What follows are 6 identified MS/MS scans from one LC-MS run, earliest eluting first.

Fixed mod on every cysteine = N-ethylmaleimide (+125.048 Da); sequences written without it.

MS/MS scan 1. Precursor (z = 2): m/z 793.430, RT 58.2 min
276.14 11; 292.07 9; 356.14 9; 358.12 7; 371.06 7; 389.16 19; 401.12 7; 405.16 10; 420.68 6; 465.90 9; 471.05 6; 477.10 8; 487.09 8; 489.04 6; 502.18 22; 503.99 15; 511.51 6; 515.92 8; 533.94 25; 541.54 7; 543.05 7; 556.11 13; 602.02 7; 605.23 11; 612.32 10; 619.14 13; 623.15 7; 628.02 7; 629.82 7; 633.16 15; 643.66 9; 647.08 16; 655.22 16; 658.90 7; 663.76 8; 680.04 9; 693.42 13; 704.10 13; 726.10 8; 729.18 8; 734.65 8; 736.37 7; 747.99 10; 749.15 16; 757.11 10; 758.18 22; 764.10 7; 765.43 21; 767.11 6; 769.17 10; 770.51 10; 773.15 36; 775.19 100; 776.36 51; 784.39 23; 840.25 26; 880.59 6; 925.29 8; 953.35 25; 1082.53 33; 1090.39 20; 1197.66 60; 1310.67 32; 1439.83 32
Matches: {"RVNSVVNALEDIEK": "99%"}
Backbone bonds with an ion: 9 of 13
Interpreted peaks:
276.14 11 [y2]; 292.07 9 [unassigned]; 356.14 9 [unassigned]; 358.12 7 [unassigned]; 371.06 7 [y3-H2O]; 389.16 19 [y3]; 401.12 7 [unassigned]; 405.16 10 [unassigned]; 420.68 6 [b8(2+)]; 465.90 9 [unassigned]; 471.05 6 [unassigned]; 477.10 8 [b9(2+)]; 487.09 8 [y4-NH3]; 489.04 6 [unassigned]; 502.18 22 [unassigned]; 503.99 15 [y4]; 511.51 6 [unassigned]; 515.92 8 [y9(2+)]; 533.94 25 [unassigned]; 541.54 7 [unassigned]; 543.05 7 [unassigned]; 556.11 13 [b5]; 602.02 7 [unassigned]; 605.23 11 [unassigned]; 612.32 10 [unassigned]; 619.14 13 [unassigned]; 623.15 7 [unassigned]; 628.02 7 [unassigned]; 629.82 7 [unassigned]; 633.16 15 [y5]; 643.66 9 [unassigned]; 647.08 16 [unassigned]; 655.22 16 [b6]; 658.90 7 [unassigned]; 663.76 8 [unassigned]; 680.04 9 [unassigned]; 693.42 13 [unassigned]; 704.10 13 [unassigned]; 726.10 8 [unassigned]; 729.18 8 [y6-NH3]; 734.65 8 [unassigned]; 736.37 7 [unassigned]; 747.99 10 [unassigned]; 749.15 16 [unassigned]; 757.11 10 [unassigned]; 758.18 22 [unassigned]; 764.10 7 [unassigned]; 765.43 21 [unassigned]; 767.11 6 [unassigned]; 769.17 10 [b7]; 770.51 10 [unassigned]; 773.15 36 [unassigned]; 775.19 100 [unassigned]; 776.36 51 [unassigned]; 784.39 23 [precursor-H2O(2+)]; 840.25 26 [b8]; 880.59 6 [unassigned]; 925.29 8 [a9]; 953.35 25 [b9]; 1082.53 33 [b10]; 1090.39 20 [unassigned]; 1197.66 60 [b11]; 1310.67 32 [b12]; 1439.83 32 [b13]

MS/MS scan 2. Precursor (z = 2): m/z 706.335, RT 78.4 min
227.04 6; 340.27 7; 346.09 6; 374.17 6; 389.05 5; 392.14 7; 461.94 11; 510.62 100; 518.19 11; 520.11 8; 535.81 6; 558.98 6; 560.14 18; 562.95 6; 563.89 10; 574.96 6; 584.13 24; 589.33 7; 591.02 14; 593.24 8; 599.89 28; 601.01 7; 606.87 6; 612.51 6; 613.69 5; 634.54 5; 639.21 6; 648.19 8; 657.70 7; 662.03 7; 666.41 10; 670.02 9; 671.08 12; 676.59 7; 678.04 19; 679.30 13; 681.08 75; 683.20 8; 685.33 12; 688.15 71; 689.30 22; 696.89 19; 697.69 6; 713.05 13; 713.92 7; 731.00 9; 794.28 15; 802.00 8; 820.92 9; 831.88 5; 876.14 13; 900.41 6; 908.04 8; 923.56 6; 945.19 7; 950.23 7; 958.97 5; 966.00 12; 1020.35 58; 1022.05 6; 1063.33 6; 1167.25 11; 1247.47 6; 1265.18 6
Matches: {"EDFPEIYEEIK": "99%"}
Backbone bonds with an ion: 7 of 10
Interpreted peaks:
227.04 6 [b2-H2O]; 340.27 7 [unassigned]; 346.09 6 [unassigned]; 374.17 6 [unassigned]; 389.05 5 [y3]; 392.14 7 [b3]; 461.94 11 [y7(2+)]; 510.62 100 [y8(2+)]; 518.19 11 [y4]; 520.11 8 [unassigned]; 535.81 6 [unassigned]; 558.98 6 [unassigned]; 560.14 18 [unassigned]; 562.95 6 [unassigned]; 563.89 10 [unassigned]; 574.96 6 [unassigned]; 584.13 24 [y9(2+)]; 589.33 7 [unassigned]; 591.02 14 [unassigned]; 593.24 8 [unassigned]; 599.89 28 [b5-H2O]; 601.01 7 [b5-H2O M+1]; 606.87 6 [unassigned]; 612.51 6 [unassigned]; 613.69 5 [unassigned]; 634.54 5 [unassigned]; 639.21 6 [unassigned]; 648.19 8 [unassigned]; 657.70 7 [unassigned]; 662.03 7 [unassigned]; 666.41 10 [unassigned]; 670.02 9 [unassigned]; 671.08 12 [unassigned]; 676.59 7 [unassigned]; 678.04 19 [unassigned]; 679.30 13 [unassigned]; 681.08 75 [y5]; 683.20 8 [unassigned]; 685.33 12 [unassigned]; 688.15 71 [unassigned]; 689.30 22 [unassigned]; 696.89 19 [unassigned]; 697.69 6 [unassigned]; 713.05 13 [b6-H2O]; 713.92 7 [b6-H2O M+1]; 731.00 9 [b6]; 794.28 15 [y6]; 802.00 8 [unassigned]; 820.92 9 [unassigned]; 831.88 5 [unassigned]; 876.14 13 [b7-H2O]; 900.41 6 [unassigned]; 908.04 8 [unassigned]; 923.56 6 [unassigned]; 945.19 7 [unassigned]; 950.23 7 [unassigned]; 958.97 5 [unassigned]; 966.00 12 [unassigned]; 1020.35 58 [y8]; 1022.05 6 [unassigned]; 1063.33 6 [unassigned]; 1167.25 11 [y9]; 1247.47 6 [b10-H2O]; 1265.18 6 [unassigned]

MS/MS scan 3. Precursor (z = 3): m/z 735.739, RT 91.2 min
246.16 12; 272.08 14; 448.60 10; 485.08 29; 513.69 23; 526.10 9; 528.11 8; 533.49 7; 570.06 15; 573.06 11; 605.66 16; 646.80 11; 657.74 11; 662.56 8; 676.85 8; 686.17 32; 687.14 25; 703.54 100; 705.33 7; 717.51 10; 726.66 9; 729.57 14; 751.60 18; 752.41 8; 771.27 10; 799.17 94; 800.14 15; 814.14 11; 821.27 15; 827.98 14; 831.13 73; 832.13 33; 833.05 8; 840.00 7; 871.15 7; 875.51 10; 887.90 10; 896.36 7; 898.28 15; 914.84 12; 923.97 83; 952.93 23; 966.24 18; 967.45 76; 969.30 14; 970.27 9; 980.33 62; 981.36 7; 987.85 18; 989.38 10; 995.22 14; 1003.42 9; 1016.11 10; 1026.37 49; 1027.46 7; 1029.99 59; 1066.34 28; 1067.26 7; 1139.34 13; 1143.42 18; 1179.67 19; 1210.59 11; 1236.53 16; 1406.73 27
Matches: {"RDPFGLIPVALGHEGTGEIVK": "99%"}
Backbone bonds with an ion: 13 of 20
Interpreted peaks:
246.16 12 [y2]; 272.08 14 [b2]; 448.60 10 [b8(2+)]; 485.08 29 [y9(2+)]; 513.69 23 [y10(2+)]; 526.10 9 [unassigned]; 528.11 8 [y5-NH3]; 533.49 7 [b10(2+)]; 570.06 15 [y11(2+)]; 573.06 11 [b5]; 605.66 16 [y12(2+)]; 646.80 11 [unassigned]; 657.74 11 [unassigned]; 662.56 8 [unassigned]; 676.85 8 [unassigned]; 686.17 32 [b6]; 687.14 25 [unassigned]; 703.54 100 [y14(2+) or y7]; 705.33 7 [unassigned]; 717.51 10 [unassigned]; 726.66 9 [unassigned]; 729.57 14 [precursor-H2O(3+)]; 751.60 18 [b14(2+) or y15-H2O(2+)]; 752.41 8 [unassigned]; 771.27 10 [b15-H2O(2+) or a7]; 799.17 94 [b7]; 800.14 15 [b7 M+1]; 814.14 11 [unassigned]; 821.27 15 [unassigned]; 827.98 14 [unassigned]; 831.13 73 [b16(2+)]; 832.13 33 [unassigned]; 833.05 8 [unassigned]; 840.00 7 [unassigned]; 871.15 7 [unassigned]; 875.51 10 [unassigned]; 887.90 10 [unassigned]; 896.36 7 [b8]; 898.28 15 [unassigned]; 914.84 12 [b18-H2O(2+)]; 923.97 83 [b18(2+)]; 952.93 23 [unassigned]; 966.24 18 [unassigned]; 967.45 76 [y19(2+)]; 969.30 14 [y9]; 970.27 9 [y9 M+1]; 980.33 62 [b19(2+)]; 981.36 7 [unassigned]; 987.85 18 [unassigned]; 989.38 10 [unassigned]; 995.22 14 [b9]; 1003.42 9 [unassigned]; 1016.11 10 [y20-H2O(2+)]; 1026.37 49 [y10]; 1027.46 7 [y10 M+1]; 1029.99 59 [b20(2+)]; 1066.34 28 [b10]; 1067.26 7 [b10 M+1]; 1139.34 13 [y11]; 1143.42 18 [unassigned]; 1179.67 19 [b11]; 1210.59 11 [y12]; 1236.53 16 [b12]; 1406.73 27 [y14]

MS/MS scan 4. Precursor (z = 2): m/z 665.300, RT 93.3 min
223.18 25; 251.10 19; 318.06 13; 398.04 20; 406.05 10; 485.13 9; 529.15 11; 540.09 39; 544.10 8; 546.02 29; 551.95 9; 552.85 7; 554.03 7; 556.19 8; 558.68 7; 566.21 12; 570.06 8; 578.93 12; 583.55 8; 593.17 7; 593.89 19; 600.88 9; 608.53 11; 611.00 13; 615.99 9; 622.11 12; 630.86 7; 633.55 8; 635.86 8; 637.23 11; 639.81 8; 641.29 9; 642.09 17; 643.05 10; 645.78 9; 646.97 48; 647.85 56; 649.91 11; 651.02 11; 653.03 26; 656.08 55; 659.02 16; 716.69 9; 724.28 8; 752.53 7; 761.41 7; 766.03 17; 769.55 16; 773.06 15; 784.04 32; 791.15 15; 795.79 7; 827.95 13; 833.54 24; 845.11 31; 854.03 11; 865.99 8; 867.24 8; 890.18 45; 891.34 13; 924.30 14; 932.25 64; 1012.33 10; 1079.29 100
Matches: {"SYFSWLCGNK": "99%"}
Backbone bonds with an ion: 6 of 9
Interpreted peaks:
223.18 25 [unassigned]; 251.10 19 [b2]; 318.06 13 [y3]; 398.04 20 [b3]; 406.05 10 [unassigned]; 485.13 9 [b4]; 529.15 11 [unassigned]; 540.09 39 [y8(2+)]; 544.10 8 [unassigned]; 546.02 29 [y4]; 551.95 9 [unassigned]; 552.85 7 [unassigned]; 554.03 7 [unassigned]; 556.19 8 [unassigned]; 558.68 7 [unassigned]; 566.21 12 [unassigned]; 570.06 8 [unassigned]; 578.93 12 [unassigned]; 583.55 8 [unassigned]; 593.17 7 [unassigned]; 593.89 19 [unassigned]; 600.88 9 [unassigned]; 608.53 11 [unassigned]; 611.00 13 [unassigned]; 615.99 9 [unassigned]; 622.11 12 [unassigned]; 630.86 7 [unassigned]; 633.55 8 [unassigned]; 635.86 8 [unassigned]; 637.23 11 [unassigned]; 639.81 8 [unassigned]; 641.29 9 [unassigned]; 642.09 17 [y5-NH3]; 643.05 10 [unassigned]; 645.78 9 [unassigned]; 646.97 48 [unassigned]; 647.85 56 [unassigned]; 649.91 11 [unassigned]; 651.02 11 [unassigned]; 653.03 26 [b5-H2O]; 656.08 55 [precursor-H2O(2+)]; 659.02 16 [y5]; 716.69 9 [unassigned]; 724.28 8 [unassigned]; 752.53 7 [unassigned]; 761.41 7 [unassigned]; 766.03 17 [b6-H2O]; 769.55 16 [unassigned]; 773.06 15 [unassigned]; 784.04 32 [b6]; 791.15 15 [unassigned]; 795.79 7 [unassigned]; 827.95 13 [unassigned]; 833.54 24 [unassigned]; 845.11 31 [y6]; 854.03 11 [unassigned]; 865.99 8 [unassigned]; 867.24 8 [unassigned]; 890.18 45 [unassigned]; 891.34 13 [unassigned]; 924.30 14 [unassigned]; 932.25 64 [y7]; 1012.33 10 [b7]; 1079.29 100 [y8]

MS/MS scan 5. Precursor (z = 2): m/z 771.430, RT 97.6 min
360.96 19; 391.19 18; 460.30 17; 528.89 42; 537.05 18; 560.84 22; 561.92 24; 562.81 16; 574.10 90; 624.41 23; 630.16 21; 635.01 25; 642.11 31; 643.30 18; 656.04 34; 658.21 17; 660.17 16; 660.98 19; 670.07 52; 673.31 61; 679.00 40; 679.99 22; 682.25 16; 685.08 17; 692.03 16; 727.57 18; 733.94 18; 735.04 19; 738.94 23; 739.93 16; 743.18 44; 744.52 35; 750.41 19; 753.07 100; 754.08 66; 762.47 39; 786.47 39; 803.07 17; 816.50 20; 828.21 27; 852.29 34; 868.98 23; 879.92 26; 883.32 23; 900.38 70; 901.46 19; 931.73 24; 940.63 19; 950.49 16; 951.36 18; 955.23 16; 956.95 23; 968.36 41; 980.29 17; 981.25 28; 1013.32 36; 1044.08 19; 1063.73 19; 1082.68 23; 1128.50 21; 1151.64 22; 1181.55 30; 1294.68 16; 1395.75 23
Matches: {"ALDNDLNLVNVITK": "99%"}
Backbone bonds with an ion: 10 of 13
Interpreted peaks:
360.96 19 [y3]; 391.19 18 [unassigned]; 460.30 17 [y4]; 528.89 42 [b5]; 537.05 18 [unassigned]; 560.84 22 [unassigned]; 561.92 24 [unassigned]; 562.81 16 [unassigned]; 574.10 90 [y5]; 624.41 23 [unassigned]; 630.16 21 [unassigned]; 635.01 25 [unassigned]; 642.11 31 [b6]; 643.30 18 [unassigned]; 656.04 34 [unassigned]; 658.21 17 [unassigned]; 660.17 16 [unassigned]; 660.98 19 [unassigned]; 670.07 52 [unassigned]; 673.31 61 [y6]; 679.00 40 [unassigned]; 679.99 22 [unassigned]; 682.25 16 [unassigned]; 685.08 17 [unassigned]; 692.03 16 [unassigned]; 727.57 18 [unassigned]; 733.94 18 [unassigned]; 735.04 19 [unassigned]; 738.94 23 [unassigned]; 739.93 16 [unassigned]; 743.18 44 [unassigned]; 744.52 35 [unassigned]; 750.41 19 [unassigned]; 753.07 100 [unassigned]; 754.08 66 [unassigned]; 762.47 39 [precursor-H2O(2+)]; 786.47 39 [y7]; 803.07 17 [unassigned]; 816.50 20 [unassigned]; 828.21 27 [unassigned]; 852.29 34 [b8-NH3]; 868.98 23 [unassigned]; 879.92 26 [unassigned]; 883.32 23 [y8-NH3]; 900.38 70 [y8]; 901.46 19 [y8 M+1]; 931.73 24 [unassigned]; 940.63 19 [unassigned]; 950.49 16 [unassigned]; 951.36 18 [b9-NH3]; 955.23 16 [unassigned]; 956.95 23 [unassigned]; 968.36 41 [b9]; 980.29 17 [unassigned]; 981.25 28 [unassigned]; 1013.32 36 [y9]; 1044.08 19 [unassigned]; 1063.73 19 [unassigned]; 1082.68 23 [unassigned]; 1128.50 21 [y10]; 1151.64 22 [unassigned]; 1181.55 30 [b11]; 1294.68 16 [b12]; 1395.75 23 [b13]

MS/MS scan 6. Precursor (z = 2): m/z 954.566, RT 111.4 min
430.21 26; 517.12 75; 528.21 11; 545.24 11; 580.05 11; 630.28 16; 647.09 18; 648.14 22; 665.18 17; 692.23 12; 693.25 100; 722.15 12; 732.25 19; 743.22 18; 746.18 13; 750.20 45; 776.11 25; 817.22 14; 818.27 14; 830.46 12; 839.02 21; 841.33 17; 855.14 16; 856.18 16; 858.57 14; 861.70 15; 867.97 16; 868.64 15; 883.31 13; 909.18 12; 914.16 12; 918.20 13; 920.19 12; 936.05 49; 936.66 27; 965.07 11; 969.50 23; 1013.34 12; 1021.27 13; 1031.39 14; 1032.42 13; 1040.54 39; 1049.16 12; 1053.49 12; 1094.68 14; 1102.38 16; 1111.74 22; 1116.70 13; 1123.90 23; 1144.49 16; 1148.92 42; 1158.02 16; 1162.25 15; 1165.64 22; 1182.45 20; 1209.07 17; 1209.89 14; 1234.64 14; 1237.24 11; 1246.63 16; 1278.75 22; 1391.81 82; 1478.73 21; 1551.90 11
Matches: {"APITETLAAALILLSPWK": "99%"}
Backbone bonds with an ion: 8 of 17
Interpreted peaks:
430.21 26 [y3]; 517.12 75 [y4]; 528.21 11 [unassigned]; 545.24 11 [unassigned]; 580.05 11 [unassigned]; 630.28 16 [y5]; 647.09 18 [unassigned]; 648.14 22 [unassigned]; 665.18 17 [unassigned]; 692.23 12 [unassigned]; 693.25 100 [unassigned]; 722.15 12 [unassigned]; 732.25 19 [unassigned]; 743.22 18 [y6]; 746.18 13 [unassigned]; 750.20 45 [unassigned]; 776.11 25 [unassigned]; 817.22 14 [unassigned]; 818.27 14 [unassigned]; 830.46 12 [unassigned]; 839.02 21 [unassigned]; 841.33 17 [unassigned]; 855.14 16 [unassigned]; 856.18 16 [unassigned]; 858.57 14 [unassigned]; 861.70 15 [unassigned]; 867.97 16 [unassigned]; 868.64 15 [unassigned]; 883.31 13 [unassigned]; 909.18 12 [unassigned]; 914.16 12 [unassigned]; 918.20 13 [unassigned]; 920.19 12 [unassigned]; 936.05 49 [unassigned]; 936.66 27 [unassigned]; 965.07 11 [unassigned]; 969.50 23 [y8]; 1013.34 12 [unassigned]; 1021.27 13 [unassigned]; 1031.39 14 [unassigned]; 1032.42 13 [unassigned]; 1040.54 39 [y9]; 1049.16 12 [unassigned]; 1053.49 12 [unassigned]; 1094.68 14 [unassigned]; 1102.38 16 [unassigned]; 1111.74 22 [y10]; 1116.70 13 [unassigned]; 1123.90 23 [unassigned]; 1144.49 16 [unassigned]; 1148.92 42 [unassigned]; 1158.02 16 [unassigned]; 1162.25 15 [unassigned]; 1165.64 22 [b12]; 1182.45 20 [y11]; 1209.07 17 [unassigned]; 1209.89 14 [unassigned]; 1234.64 14 [unassigned]; 1237.24 11 [unassigned]; 1246.63 16 [unassigned]; 1278.75 22 [b13]; 1391.81 82 [b14]; 1478.73 21 [b15]; 1551.90 11 [unassigned]

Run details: Digestion of the proteins employed trypsin. Spectra were recorded on Orbitrap Fusion Lumos using CID fragmentation. Low-resolution MS/MS; allow 0.5 m/z on fragment masses.